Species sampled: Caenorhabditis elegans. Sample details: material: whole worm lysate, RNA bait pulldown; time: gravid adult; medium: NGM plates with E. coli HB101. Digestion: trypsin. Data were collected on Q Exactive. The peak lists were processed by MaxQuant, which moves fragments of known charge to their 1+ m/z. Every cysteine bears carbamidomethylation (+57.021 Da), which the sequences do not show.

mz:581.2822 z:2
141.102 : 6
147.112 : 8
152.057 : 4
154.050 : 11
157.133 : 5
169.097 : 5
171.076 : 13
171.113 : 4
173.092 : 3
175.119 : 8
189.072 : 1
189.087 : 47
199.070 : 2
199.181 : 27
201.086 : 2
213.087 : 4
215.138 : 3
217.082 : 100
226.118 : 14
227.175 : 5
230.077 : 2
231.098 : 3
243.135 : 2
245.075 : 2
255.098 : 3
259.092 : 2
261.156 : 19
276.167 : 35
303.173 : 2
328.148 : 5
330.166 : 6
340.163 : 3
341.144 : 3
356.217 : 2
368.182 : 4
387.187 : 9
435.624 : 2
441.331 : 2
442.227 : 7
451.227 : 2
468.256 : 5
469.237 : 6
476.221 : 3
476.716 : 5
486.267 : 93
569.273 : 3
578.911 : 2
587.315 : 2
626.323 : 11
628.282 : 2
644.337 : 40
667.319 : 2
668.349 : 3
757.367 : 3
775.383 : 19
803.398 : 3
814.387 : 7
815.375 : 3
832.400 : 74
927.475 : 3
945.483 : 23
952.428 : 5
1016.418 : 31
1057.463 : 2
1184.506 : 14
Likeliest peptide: SELGMGTPQNK
P(correct): 0.99
Theoretical neutral mass: 1160.5496 Da
Intensity explained: 67%
Taxon: Caenorhabditis elegans
Order taken from the database: S1-E2, P8-Q9
Assignments:
y1 147.112
LG internal 171.113
a2 189.087
b2-H2O 199.070
EL-CO internal 215.138
b2 217.082
PQ internal 226.118
EL internal 243.135
y2 261.156
b3 330.166
PQN internal 340.163
b4 387.187
y4-H2O 468.256
y4-NH3 469.237
y4 486.267
y5 587.315
y6-H2O 626.323
y6 644.337
y7-H2O 757.367
y7 775.383
y8-H2O 814.387
y8-NH3 815.375
y8 832.400
y9-H2O 927.475
y9 945.483